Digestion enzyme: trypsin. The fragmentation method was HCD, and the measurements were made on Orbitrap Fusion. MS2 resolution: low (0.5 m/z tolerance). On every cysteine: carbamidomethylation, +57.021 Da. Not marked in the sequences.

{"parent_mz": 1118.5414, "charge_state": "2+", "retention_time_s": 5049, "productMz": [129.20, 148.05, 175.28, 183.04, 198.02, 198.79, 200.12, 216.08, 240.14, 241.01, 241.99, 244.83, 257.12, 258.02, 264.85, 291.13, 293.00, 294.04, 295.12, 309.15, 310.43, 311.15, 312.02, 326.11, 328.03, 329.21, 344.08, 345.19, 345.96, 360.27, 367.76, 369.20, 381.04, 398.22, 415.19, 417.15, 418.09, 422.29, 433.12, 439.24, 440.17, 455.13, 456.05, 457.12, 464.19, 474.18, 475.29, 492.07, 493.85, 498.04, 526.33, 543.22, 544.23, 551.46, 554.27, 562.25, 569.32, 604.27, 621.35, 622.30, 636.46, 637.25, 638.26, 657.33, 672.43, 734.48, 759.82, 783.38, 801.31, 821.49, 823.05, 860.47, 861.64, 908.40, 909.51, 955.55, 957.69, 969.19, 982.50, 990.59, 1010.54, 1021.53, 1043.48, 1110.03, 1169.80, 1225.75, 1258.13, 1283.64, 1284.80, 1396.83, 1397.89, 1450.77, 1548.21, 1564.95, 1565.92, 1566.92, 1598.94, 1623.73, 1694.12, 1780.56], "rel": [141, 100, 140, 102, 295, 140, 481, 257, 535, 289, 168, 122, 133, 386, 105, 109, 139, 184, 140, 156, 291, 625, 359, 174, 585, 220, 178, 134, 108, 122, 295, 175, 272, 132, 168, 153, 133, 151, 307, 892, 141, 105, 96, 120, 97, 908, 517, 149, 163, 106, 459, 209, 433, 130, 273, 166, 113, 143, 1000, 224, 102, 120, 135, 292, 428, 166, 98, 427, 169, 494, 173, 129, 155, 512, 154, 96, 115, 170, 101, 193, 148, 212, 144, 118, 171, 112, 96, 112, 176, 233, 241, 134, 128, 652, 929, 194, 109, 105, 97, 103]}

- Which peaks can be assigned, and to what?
  y1 +R (175.28); y3 +GQ (360.27); y4 +G (417.15); y5 +G (474.18); y6 +F (621.35); y7 +I (734.48); y8 +S (821.49); y9 +S (908.40); y10 +L (1021.53); y12 +GF (1225.75); y15 +GGG (1396.83); y17 +PA (1564.95); y17^2 (783.38); b2 +EQ (258.02); b4 +AQ (457.12); b5 +S (544.23); b6 +Q (672.43); y16-NH3 (1450.77); b2-H2O (240.14); b3-H2O (311.15); b4-H2O (439.24); b5-H2O (526.33); y6-NH3 or y12-H2O^2 (604.27); y6 isotope (622.30); y9 isotope (909.51)

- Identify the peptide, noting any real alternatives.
  EQAQSQPAGGGGFLSSIFGGGQR
Conf.: very strong, 99%
Not ruled out: n/a

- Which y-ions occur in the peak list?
  y1, y3, y4, y5, y6, y7, y8, y9, y10, y12, y15 and y17.

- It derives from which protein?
  DUF2076 domain-containing protein (KEC54_16100, A0AAX3WA10), residues 69 to 91; it is shared, with other genes numbering 2.

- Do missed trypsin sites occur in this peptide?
  None were missed.

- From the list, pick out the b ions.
  b2, b4, b5 and b6.